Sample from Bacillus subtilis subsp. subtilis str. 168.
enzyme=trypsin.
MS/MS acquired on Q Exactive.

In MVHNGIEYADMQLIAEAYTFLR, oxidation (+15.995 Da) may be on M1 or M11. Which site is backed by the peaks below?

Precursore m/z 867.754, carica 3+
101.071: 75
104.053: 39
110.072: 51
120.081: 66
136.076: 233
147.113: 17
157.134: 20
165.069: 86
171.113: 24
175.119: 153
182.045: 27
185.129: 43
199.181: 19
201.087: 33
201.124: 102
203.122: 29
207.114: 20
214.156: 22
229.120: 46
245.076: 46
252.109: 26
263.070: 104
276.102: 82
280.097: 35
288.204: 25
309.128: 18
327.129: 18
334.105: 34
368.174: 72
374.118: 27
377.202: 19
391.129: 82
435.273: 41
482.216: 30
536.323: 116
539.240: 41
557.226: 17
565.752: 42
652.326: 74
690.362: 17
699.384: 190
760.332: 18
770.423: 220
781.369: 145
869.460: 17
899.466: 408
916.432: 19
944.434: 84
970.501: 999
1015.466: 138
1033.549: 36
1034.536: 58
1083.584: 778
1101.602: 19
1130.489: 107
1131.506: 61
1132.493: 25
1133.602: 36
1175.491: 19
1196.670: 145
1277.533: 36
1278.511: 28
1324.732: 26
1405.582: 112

Supporting ion data: b_7 at 781.369, b_9 at 1015.466 and b_10 at 1130.489. Fit: M11, not M1. It sits on M11: MVHNGIEYADM(ox)QLIAEAYTFLR.

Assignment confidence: very strong
Peak annotations: imm Q = 101.07 | imm M = 104.05 | imm H = 110.07 | imm F = 120.08 | imm Y = 136.08 | int(IA-28) = 157.13 | int(GI) = 171.11 | y_1 = 175.12 | int(IA) = 185.13 | int(AE) = 201.09 | a_2 = 203.12 | int(HN) = 252.11 | int(DM(ox)) = 263.07 | int(M(ox)Q) = 276.10 | y_2 = 288.20 | int(ADM(ox)) = 334.11 | b_3 = 368.17 | y_6-17(2+) = 377.20 | int(DM(ox)Q) = 391.13 | y_3 = 435.27 | b_4 = 482.22 | y_4 = 536.32 | b_5 = 539.24 | b_10(2+) = 565.75 | b_6 = 652.33 | y_5 = 699.38 | y_6 = 770.42 | b_7 = 781.37 | y_7 = 899.47 | b_16(2+) = 916.43 | b_8 = 944.43 | y_8 = 970.50 | b_9 = 1015.47 | y_9 = 1083.58 | b_10 = 1130.49 | y_10 = 1196.67 | b_11 = 1277.53 | y_11 = 1324.73 | b_12 = 1405.58